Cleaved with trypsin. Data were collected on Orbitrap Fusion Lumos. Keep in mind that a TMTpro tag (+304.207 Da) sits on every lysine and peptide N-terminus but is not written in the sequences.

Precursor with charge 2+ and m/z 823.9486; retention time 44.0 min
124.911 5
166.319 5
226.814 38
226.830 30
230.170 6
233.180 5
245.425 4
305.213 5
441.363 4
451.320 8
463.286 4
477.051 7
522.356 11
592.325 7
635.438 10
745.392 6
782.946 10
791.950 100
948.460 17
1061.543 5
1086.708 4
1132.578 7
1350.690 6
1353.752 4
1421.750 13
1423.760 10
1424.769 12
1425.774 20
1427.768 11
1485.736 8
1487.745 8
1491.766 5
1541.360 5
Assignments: 451.320 [y1 +K]; 522.356 [y2 +A]; 635.438 [y3 +I]; 463.286 [b2 +GT]; 592.325 [b3 +E]; 948.460 [b7-CH4SO]; 1061.543 [b8-CH4SO]; 1132.578 [b9-CH4SO]; 791.950 [prec-CH4SO++]; 305.213 [intact tag]
Candidates, best first:
* GTEM(ox)SADIAK, fairly high
Elemental formula: C57[13C]14H121N13[15N]4O24S
Error: -1.0 ppm
Bond coverage: 5 of 9